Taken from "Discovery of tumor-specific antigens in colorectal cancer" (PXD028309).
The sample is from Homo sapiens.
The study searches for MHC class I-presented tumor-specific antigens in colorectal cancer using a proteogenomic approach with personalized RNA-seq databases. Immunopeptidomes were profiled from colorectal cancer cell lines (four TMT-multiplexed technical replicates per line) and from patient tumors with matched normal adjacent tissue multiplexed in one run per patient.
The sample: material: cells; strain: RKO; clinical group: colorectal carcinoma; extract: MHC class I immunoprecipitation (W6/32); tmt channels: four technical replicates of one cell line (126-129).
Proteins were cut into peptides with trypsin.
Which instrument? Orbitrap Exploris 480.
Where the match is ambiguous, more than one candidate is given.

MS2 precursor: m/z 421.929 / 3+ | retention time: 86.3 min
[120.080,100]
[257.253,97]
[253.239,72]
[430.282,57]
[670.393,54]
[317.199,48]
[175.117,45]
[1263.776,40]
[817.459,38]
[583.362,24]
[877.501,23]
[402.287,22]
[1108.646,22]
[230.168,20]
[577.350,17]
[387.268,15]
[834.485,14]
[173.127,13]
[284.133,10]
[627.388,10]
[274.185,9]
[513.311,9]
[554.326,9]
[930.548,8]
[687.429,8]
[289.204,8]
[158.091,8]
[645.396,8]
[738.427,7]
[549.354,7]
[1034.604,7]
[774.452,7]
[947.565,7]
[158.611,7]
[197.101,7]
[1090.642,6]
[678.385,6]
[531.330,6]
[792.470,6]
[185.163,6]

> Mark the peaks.
y1 +R: 175.12
y2 +V: 274.19
y3 +L: 387.27
y7: 834.49
y8 +L: 947.57
b1 +(+229.16)-S: 317.20
b2 +L: 430.28
b3 +F: 577.35
b6 +SGR: 877.50
y1-NH3: 158.09
y5-NH3: 583.36
y6-NH3: 670.39
y7-NH3: 817.46
y8-NH3: 930.55
a1: 289.20
a2: 402.29
a3: 549.35
immonium F: 120.08
intact tag: 230.17

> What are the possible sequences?
(+229.16)-SLFSGRLVR (0.99)